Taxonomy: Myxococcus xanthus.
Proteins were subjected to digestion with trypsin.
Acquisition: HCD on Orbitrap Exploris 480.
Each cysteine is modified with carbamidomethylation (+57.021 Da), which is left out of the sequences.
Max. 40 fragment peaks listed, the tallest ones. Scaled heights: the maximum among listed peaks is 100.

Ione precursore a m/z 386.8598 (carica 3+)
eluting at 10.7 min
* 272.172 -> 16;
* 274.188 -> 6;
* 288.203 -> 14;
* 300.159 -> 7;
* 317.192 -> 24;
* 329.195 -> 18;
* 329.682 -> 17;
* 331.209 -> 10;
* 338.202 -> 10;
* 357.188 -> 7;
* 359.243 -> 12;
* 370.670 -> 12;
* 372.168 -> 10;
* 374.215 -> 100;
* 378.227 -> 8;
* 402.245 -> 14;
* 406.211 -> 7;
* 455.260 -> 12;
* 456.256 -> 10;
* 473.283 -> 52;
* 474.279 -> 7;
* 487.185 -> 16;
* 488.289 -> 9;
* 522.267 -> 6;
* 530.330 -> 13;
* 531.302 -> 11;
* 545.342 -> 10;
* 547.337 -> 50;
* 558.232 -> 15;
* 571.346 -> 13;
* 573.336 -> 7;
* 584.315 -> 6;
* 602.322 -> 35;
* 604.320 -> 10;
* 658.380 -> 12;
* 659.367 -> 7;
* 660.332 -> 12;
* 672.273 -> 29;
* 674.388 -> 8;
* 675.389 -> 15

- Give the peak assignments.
  y4 = 374.215; b6 = 672.273; y3 = 317.192; b4 = 487.185; b5 = 558.232; b3 = 372.168; y4-NH3 = 357.188; y6-NH3 = 584.315

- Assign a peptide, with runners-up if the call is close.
  AHYDANIGAAR, confident

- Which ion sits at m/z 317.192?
  m/z 317.192 is identified as y3, representing the last 3 residues (AAR), charge 1+.

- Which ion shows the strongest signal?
  The ion observed at m/z 374.215 is y4. It represents the last 4 residues (GAAR), charge 1+.

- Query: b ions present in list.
  b3, b4, b5 and b6.